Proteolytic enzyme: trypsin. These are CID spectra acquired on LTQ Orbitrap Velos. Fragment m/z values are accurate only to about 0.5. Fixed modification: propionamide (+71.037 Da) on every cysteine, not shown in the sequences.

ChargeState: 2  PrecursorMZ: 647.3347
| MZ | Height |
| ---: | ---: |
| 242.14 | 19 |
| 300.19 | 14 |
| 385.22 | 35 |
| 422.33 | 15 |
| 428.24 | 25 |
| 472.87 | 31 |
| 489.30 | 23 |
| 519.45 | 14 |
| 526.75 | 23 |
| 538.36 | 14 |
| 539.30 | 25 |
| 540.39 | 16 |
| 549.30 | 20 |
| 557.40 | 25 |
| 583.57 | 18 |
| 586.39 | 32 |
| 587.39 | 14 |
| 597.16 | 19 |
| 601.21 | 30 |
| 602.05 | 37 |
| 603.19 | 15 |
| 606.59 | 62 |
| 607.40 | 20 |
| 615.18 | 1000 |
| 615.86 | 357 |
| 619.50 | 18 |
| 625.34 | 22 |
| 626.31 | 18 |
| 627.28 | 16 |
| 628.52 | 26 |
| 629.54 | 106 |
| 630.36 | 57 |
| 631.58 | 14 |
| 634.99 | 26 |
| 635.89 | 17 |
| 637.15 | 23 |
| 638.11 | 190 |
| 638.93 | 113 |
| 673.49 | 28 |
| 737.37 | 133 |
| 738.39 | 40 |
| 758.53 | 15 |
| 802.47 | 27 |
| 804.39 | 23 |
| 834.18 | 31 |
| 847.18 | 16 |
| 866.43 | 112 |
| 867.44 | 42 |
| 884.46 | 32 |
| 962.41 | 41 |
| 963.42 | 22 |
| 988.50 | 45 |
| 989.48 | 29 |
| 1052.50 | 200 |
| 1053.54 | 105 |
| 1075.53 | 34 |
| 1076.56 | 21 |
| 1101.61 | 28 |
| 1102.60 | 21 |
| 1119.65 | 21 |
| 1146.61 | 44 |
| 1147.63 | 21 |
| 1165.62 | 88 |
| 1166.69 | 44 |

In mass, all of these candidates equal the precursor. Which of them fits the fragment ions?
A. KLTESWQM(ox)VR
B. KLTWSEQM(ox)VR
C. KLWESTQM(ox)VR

C, which is KLWESTQM(ox)VR.

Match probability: 0.99
Explained peaks:
428.24,b3
526.75,y8²⁺
539.30,b4-H2O
549.30,y4
557.40,b4
638.11,p-H2O²⁺
737.37,y6
738.39,y6 13C
866.43,y7
867.44,y7 13C
1052.50,y8
1053.54,y8 13C
1101.61,b9-H2O
1119.65,b9
1165.62,y9
1166.69,y9 13C